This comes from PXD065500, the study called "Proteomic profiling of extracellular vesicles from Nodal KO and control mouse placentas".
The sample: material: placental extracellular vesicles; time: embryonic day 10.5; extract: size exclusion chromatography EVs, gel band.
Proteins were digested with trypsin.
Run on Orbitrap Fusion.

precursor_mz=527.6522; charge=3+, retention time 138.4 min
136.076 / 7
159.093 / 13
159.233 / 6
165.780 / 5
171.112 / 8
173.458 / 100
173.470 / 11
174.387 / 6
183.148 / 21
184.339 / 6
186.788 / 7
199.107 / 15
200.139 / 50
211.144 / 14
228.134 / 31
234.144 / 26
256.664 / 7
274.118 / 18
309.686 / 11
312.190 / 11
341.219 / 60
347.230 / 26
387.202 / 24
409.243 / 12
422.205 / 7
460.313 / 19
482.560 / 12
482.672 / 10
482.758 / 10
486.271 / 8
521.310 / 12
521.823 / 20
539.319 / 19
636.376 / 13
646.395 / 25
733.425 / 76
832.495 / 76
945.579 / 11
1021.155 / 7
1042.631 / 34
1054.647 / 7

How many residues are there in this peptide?
Residues: 14.

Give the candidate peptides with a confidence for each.
  NLLPTPIVSWLISK (prob. 0.99)

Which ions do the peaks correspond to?
832.495 y7
733.425 y6
341.219 b3
200.139 a2
1042.631 y9
228.134 b2
347.230 y3
234.144 y2
646.395 y5
387.202 int. SWL
183.148 int. LP-CO
521.823 y9++
460.313 y4
539.319 b5
274.118 int. SW
199.107 int. PT
211.144 int. LP
159.093 imm. W
636.376 b6
409.243 int. LPTP
521.310 b5-H2O
945.579 y8
312.190 int. LPT
171.112 int. PT-CO
486.271 int. IVSW

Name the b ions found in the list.
b2, b3, b5 and b6.

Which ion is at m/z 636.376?
Ion: b6. m/z: 636.376. Corresponds to the first 6 residues (NLLPTP), charge 1+.

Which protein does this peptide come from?
Flavin-containing monooxygenase 1 (Fmo1, P50285), residues 245 to 258.